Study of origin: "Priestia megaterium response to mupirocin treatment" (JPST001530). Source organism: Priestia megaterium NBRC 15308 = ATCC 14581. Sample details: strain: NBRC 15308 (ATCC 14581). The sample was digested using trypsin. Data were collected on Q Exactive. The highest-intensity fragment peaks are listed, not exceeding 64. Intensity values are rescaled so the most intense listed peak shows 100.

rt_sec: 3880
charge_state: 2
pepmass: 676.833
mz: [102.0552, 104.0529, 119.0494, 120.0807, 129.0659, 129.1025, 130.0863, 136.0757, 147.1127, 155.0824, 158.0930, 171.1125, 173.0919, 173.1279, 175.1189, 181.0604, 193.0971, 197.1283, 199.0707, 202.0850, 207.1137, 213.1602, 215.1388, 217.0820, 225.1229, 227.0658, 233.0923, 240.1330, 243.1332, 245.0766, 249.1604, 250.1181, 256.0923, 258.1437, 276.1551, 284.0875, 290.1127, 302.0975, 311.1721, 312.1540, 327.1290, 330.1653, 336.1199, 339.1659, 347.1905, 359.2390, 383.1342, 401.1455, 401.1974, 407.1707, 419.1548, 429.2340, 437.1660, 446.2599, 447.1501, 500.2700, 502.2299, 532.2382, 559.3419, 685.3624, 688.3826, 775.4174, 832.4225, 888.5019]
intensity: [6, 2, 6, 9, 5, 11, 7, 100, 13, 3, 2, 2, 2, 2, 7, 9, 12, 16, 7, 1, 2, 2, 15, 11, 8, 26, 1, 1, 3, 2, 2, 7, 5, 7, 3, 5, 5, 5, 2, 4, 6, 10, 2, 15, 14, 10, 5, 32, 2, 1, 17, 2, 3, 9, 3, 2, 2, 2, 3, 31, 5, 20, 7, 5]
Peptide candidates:
- EDGYISEIVAEK - 0.99
Chemical formula: C59H93N13O23 | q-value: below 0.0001 | Source protein: Pyrimidine-nucleoside phosphorylase (pdp, A0A0B6ADV4) | Species: Priestia megaterium | Observed mass: 1351.651 Da
Matched peaks:
- a(1), 102.0552
- y(1)-H2O, 129.1025
- y(1)-NH3, 130.0863
- Y immonium, 136.0757
- y(1), 147.1127
- int VA, 171.1125
- int IV, 213.1602
- int EI-CO, 215.1388
- a(2), 217.0820
- int EI-H2O, 225.1229
- b(2)-H2O, 227.0658
- int EI, 243.1332
- b(2), 245.0766
- y(2)-H2O, 258.1437
- y(2), 276.1551
- b(3)-H2O, 284.0875
- b(3), 302.0975
- y(3)-NH3, 330.1653
- int DGY, 336.1199
- y(3), 347.1905
- y(4)-NH3, 429.2340
- y(4), 446.2599
- b(4)-H2O, 447.1501
- y(5), 559.3419
- y(6), 688.3826
- y(7), 775.4174
- y(8), 888.5019